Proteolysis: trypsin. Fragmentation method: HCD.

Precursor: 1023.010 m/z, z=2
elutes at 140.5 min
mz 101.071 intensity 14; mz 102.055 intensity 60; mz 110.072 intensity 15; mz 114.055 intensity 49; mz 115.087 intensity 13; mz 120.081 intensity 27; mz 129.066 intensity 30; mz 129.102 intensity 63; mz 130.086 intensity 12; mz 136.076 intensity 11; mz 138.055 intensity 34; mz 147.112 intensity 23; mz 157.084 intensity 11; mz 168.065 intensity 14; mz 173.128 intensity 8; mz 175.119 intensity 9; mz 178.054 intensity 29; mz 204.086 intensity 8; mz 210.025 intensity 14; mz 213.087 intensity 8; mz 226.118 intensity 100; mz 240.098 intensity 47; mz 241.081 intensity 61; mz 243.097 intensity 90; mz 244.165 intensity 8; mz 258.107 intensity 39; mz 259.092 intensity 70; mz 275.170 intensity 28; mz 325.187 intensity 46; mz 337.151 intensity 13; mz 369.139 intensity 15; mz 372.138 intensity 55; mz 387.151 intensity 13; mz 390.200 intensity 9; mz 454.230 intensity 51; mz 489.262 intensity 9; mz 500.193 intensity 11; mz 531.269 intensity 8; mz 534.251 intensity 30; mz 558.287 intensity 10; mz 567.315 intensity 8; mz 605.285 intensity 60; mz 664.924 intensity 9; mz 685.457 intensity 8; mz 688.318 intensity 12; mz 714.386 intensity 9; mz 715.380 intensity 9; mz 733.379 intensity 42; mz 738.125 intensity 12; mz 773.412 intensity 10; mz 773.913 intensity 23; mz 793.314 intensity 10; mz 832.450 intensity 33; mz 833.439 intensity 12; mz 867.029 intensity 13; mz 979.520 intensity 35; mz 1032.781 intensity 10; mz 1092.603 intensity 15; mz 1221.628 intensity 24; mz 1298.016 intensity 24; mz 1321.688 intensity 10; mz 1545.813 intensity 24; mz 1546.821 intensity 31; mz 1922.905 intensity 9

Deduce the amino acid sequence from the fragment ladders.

The precursor at m/z 1023.010, charge 2+, has a neutral mass of 2044.005 Da.

y series, reading in from the C-terminus, initial value water plus a proton (19.018):
y1 147.112: +128.094 = K
y 275.170: +128.058 = a gap, perhaps Q, or A + G
y 390.200: +115.030 = D
y 534.251: +144.051 = a gap, perhaps G + S
y 605.285: +71.034 = A
y 733.379: +128.094 = K
y 832.450: +99.071 = V
y 979.520: +147.070 = F
y 1092.603: +113.083 = L/I
y 1221.628: +129.025 = E
y 1545.813: +324.185 = residues not identified by this step
Intact peptide (MH+) less the final y ion: 499.20 = residues not identified by this step

Beginning at a proton (1.007), read the b ions from the N-terminus:
b1 114.055: +113.048 = A with the terminal +42.01
b2 243.097: +129.042 = E
b3 372.138: +129.041 = E
b4 500.193: +128.055 = Q

These singly charged ions give only part of the sequence: (+42.01)-AEEQ<324.185>ELFVKA<144.051>D<128.058>K. L stands for leucine or isoleucine, which have the same mass.

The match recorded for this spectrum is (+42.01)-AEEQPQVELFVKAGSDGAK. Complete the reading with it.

324.185: PQV, 324.180 by calculation
144.051: GS, 144.053 by calculation
128.058: GA, 128.059 by calculation
Its calculated mass is 2044.011 Da, and the precursor gives 2044.005.

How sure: near certain
Fragment ions: immonium Q = 101.071 | immonium E = 102.055 | b1 = 114.055 | immonium F = 120.081 | y1-18 = 129.102 | y1-17 = 130.086 | y1 = 147.112 | b2 = 243.097 | y3 = 275.170 | int(PQV) = 325.187 | int(EEQ-18) = 369.139 | b3 = 372.138 | int(EEQ) = 387.151 | y4 = 390.200 | int(PQVE) = 454.230 | b4 = 500.193 | y6 = 534.251 | int(PQVEL) = 567.315 | y7 = 605.285 | y8-18 = 715.380 | y8 = 733.379 | y15^2 = 773.412 | y9 = 832.450 | y10 = 979.520 | y11 = 1092.603 | y12 = 1221.628 | y15 = 1545.813 | y15 13C = 1546.821